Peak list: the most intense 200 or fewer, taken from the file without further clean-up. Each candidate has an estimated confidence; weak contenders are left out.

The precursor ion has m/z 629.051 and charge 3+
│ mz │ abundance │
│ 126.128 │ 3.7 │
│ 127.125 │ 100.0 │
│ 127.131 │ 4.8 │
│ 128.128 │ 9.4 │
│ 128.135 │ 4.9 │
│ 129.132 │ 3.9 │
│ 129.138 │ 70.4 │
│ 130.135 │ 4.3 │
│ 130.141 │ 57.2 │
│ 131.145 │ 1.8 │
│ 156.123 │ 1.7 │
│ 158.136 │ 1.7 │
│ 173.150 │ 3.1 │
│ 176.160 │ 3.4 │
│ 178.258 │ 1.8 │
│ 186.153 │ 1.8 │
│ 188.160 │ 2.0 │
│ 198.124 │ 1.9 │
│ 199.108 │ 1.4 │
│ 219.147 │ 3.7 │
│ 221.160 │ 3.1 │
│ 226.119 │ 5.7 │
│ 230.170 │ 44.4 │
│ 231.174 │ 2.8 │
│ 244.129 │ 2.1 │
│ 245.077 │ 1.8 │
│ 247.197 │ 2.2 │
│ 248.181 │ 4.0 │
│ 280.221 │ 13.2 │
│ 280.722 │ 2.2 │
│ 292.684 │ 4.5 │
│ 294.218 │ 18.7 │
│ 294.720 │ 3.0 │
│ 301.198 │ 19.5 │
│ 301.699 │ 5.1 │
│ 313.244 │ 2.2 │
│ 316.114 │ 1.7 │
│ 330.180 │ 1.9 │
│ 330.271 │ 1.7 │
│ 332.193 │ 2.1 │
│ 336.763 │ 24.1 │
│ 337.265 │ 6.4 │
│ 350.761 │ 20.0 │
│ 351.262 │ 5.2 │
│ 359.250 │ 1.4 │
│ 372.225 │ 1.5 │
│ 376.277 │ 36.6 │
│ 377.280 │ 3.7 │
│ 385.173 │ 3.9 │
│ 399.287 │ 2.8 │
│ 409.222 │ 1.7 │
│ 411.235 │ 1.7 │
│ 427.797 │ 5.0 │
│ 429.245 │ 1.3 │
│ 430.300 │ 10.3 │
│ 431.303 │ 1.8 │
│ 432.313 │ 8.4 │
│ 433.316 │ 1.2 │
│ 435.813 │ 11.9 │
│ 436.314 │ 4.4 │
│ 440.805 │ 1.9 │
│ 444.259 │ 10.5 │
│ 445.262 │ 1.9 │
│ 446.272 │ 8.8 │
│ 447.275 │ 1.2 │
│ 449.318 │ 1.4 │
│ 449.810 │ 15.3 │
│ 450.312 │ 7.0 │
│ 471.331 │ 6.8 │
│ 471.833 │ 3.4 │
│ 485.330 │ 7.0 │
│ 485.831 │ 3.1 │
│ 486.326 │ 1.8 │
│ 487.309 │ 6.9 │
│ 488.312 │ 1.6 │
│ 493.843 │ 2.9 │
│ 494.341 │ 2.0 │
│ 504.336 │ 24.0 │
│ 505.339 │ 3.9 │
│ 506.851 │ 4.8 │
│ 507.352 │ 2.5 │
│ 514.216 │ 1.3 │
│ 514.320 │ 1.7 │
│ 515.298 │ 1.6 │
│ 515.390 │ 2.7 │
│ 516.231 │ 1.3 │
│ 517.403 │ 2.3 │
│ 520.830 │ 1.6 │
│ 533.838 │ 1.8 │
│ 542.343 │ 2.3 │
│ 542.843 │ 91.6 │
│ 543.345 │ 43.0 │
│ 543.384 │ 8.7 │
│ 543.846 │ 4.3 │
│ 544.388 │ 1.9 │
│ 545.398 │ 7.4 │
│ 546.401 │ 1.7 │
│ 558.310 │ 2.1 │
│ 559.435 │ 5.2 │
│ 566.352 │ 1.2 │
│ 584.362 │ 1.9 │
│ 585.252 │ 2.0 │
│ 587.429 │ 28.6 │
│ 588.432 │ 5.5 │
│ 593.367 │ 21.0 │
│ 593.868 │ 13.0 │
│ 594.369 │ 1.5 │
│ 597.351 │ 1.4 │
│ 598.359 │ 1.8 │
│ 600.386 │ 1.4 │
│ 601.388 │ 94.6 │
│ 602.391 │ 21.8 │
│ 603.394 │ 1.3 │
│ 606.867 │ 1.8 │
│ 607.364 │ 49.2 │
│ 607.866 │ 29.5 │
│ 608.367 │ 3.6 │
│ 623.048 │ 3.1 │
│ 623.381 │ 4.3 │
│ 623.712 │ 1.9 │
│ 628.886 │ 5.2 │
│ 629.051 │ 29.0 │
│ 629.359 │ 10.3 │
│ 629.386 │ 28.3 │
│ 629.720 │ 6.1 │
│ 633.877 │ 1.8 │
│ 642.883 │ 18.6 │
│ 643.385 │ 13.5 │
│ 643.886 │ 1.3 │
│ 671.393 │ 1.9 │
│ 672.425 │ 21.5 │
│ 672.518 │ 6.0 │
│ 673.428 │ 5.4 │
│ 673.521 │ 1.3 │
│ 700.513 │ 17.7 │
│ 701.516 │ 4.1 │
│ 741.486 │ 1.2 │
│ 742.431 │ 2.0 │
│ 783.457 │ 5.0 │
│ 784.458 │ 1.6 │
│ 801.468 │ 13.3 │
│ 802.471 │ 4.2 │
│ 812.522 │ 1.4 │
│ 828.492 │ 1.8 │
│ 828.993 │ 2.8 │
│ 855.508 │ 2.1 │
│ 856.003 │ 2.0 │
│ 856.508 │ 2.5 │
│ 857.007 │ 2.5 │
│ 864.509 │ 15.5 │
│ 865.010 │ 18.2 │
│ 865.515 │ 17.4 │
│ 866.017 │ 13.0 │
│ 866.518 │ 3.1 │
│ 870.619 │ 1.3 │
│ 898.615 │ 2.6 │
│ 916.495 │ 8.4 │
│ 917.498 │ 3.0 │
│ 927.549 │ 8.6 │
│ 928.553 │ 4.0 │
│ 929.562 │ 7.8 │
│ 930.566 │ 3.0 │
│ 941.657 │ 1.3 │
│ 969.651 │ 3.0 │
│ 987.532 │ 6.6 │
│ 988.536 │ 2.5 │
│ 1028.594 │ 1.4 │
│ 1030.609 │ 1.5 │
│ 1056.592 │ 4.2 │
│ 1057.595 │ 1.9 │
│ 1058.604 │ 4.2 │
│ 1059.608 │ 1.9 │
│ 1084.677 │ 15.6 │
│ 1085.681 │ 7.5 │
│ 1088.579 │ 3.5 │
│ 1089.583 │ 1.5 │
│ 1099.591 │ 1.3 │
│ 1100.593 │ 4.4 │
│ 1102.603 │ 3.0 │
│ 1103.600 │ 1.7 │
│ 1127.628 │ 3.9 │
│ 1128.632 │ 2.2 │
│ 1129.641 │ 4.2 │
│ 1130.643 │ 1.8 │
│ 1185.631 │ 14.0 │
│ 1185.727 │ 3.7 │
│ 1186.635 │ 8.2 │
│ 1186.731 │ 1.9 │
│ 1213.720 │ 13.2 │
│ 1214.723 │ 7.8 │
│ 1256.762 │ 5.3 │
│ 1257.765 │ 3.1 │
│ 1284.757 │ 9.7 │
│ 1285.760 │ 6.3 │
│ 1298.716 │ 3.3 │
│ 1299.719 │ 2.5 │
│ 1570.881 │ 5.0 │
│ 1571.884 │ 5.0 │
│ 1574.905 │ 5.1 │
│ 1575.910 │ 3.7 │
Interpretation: [TMT6plex]-K[TMT6plex]LPTADEAPQK[TMT6plex]
ID confidence: 99%
Other possibilities: -
Mods: a TMT 6/10/11-plex tag on the N-terminus, a TMT 6/10/11-plex tag on K1 and a TMT 6/10/11-plex tag on K11
Matched intensity: 74%
Bonds covered: 10 of 10
Precursor neutral mass: 1884.131 Da
Annotation:
reporter ion	126.13
reporter ion	127.13
reporter ion	127.13
reporter ion	128.13
reporter ion	128.14
reporter ion	129.13
reporter ion	129.14
reporter ion	130.14
reporter ion	130.14
reporter ion	131.15
PQ-CO internal	198.12
PT internal	199.11
PQ internal	226.12
cleaved tag	230.17
cleaved tag 13C	231.17
DE internal	245.08
y3-NH3++	292.68
b1++	294.22
b1++ 13C	294.72
y3++	301.20
y3++ 13C	301.70
ADE internal	316.11
b2++	350.76
b2++ 13C	351.26
y1-NH3	359.25
y1	376.28
y1 13C	377.28
PTAD internal	385.17
b3++	399.29
b4-H2O++	440.81
b4++	449.81
b4++ 13C	450.31
b5++	485.33
b5++ 13C	485.83
y2-H2O	486.33
y2-NH3	487.31
y2-NH3 13C	488.31
y2	504.34
y2 13C	505.34
PTADE internal	514.22
b6-H2O++	533.84
b6++	542.84
b6++ 13C	543.35
b6++ 13C2	543.85
a1	559.44
y3-NH3	584.36
PTADEA internal	585.25
b1	587.43
b1 13C	588.43
b7-H2O++	598.36
y3	601.39
y3 13C	602.39
y3 13C2	603.39
b7++	607.36
b7++ 13C	607.87
b7++ 13C2	608.37
precursor-H2O+++	623.05
precursor-NH3+++	623.38
precursor-NH3+++ 13C	623.71
precursor+++	629.05
precursor+++ 13C	629.39
precursor+++ 13C2	629.72
b8-H2O++	633.88
b8++	642.88
b8++ 13C	643.39
b8++ 13C2	643.89
y4	672.43
a2	672.52
y4 13C	673.43
a2 13C	673.52
b2	700.51
b2 13C	701.52
y5-H2O	783.46
y5-H2O 13C	784.46
y5	801.47
y5 13C	802.47
a4	870.62
b4	898.62
y6	916.50
y6 13C	917.50
a5	941.66
b5	969.65
y7	987.53
y7 13C	988.54
b6	1084.68
b6 13C	1085.68
y8	1088.58
y8 13C	1089.58
y9	1185.63
a7	1185.73
y9 13C	1186.64
a7 13C	1186.73
b7	1213.72
b7 13C	1214.72
a8	1256.76
a8 13C	1257.77
b8	1284.76
b8 13C	1285.76
y10	1298.72
y10 13C	1299.72

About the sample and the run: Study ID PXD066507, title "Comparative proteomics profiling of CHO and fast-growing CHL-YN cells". Sample: Cricetulus griseus. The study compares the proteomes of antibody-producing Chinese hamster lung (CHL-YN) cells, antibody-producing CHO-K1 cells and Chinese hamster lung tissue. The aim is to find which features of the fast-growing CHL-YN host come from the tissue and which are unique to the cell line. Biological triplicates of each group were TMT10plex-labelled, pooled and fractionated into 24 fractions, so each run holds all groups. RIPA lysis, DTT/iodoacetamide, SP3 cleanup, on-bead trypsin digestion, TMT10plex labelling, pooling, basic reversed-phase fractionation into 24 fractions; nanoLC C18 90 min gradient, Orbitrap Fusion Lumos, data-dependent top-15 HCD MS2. Sample conditions: tmt channels: CHO-K1-IgG cells, CHL-YN-IgG cells, lung tissue (triplicates); fraction: 12. Protein digestion was performed with trypsin. Mass spectrometer: Orbitrap Fusion Lumos. Fragmentation method: HCD.